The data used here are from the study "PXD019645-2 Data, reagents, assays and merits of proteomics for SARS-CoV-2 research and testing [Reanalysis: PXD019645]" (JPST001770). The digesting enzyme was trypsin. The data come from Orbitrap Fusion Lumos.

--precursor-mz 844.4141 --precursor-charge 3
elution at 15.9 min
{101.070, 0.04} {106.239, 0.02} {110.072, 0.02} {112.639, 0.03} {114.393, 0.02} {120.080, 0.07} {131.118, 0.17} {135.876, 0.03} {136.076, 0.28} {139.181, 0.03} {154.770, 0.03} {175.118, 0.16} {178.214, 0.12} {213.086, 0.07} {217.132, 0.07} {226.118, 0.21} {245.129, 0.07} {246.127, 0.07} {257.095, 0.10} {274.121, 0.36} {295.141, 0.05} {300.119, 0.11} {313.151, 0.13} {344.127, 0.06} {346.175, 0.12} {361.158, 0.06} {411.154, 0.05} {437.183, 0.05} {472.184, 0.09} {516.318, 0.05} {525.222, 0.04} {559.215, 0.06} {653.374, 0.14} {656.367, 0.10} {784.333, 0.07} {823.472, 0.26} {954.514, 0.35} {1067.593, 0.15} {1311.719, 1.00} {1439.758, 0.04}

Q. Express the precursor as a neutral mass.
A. The neutral mass is 2530.220 Da, from (m/z − 1.00728) × 3.

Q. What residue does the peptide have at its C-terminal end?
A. It is arginine (R).

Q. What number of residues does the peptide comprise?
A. Residues: 21.

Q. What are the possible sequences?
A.
1. LC[Carbamidomethyl]YPQSPDMQPFIMGIHIIDR, probability 0.99

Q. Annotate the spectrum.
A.
- y11, 1311.719
- b2, 274.121
- y8, 954.514
- immonium Y, 136.076
- y7, 823.472
- internal PQ, 226.118
- y1, 175.118
- y9, 1067.593
- y5, 653.374
- internal PQS, 313.151
- internal SPD, 300.119
- y11^2+, 656.367
- internal PDMQ, 472.184
- internal PF-CO, 217.132
- immonium F, 120.080
- a2, 246.127
- internal PD, 213.086
- internal PF, 245.129
- internal PDM, 344.127
- b3, 437.183
- internal PQS-H2O, 295.141
- y4, 516.318
- y12, 1439.758
- immonium Q, 101.070
- immonium H, 110.072

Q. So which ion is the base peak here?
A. The ion y11 accounts for m/z 1311.719: the last 11 residues (PFIMGIHIIDR), charge 1+.